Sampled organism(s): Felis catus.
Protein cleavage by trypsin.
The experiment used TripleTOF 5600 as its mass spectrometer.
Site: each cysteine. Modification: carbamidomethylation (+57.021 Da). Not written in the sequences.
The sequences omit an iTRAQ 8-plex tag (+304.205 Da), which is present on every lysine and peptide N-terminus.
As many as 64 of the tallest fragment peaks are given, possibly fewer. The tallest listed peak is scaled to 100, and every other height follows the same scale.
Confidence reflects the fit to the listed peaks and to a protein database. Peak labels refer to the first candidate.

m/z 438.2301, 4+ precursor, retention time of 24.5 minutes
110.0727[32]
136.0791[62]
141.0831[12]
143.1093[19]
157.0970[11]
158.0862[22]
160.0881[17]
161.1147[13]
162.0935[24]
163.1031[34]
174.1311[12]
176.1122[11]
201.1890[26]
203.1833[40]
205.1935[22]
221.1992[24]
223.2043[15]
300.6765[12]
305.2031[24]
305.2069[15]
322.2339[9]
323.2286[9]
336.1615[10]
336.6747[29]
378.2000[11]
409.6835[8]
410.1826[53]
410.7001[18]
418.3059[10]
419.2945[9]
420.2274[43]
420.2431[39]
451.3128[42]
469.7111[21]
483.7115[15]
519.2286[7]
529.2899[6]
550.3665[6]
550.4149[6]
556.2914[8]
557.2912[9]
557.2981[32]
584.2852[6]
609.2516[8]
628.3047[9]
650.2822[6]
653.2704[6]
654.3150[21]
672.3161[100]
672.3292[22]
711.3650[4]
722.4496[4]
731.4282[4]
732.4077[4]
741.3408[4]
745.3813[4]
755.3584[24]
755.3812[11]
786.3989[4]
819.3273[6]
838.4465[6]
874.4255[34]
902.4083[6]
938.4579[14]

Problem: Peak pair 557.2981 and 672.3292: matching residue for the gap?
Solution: The residue matching the gap of 115.0311 is aspartate (D), residue mass 115.0269.

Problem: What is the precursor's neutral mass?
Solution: The value is 1748.891 Da, the product of (m/z − 1.00728) and 4.

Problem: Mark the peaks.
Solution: {"y1": 451.3128, "b1": 420.2431, "b2": 557.2981, "b3": 672.3292, "b4(2+)": 410.1826, "b5(2+)": 483.7115, "b6(2+)": 519.2286, "b3-H2O": 654.3150, "b4-CH4SO": 755.3584, "Imm-H": 110.0727}

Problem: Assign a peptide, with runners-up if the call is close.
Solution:
1. DHDM[Oxidation]FAYVK (confidence 0.99)

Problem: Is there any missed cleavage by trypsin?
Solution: No.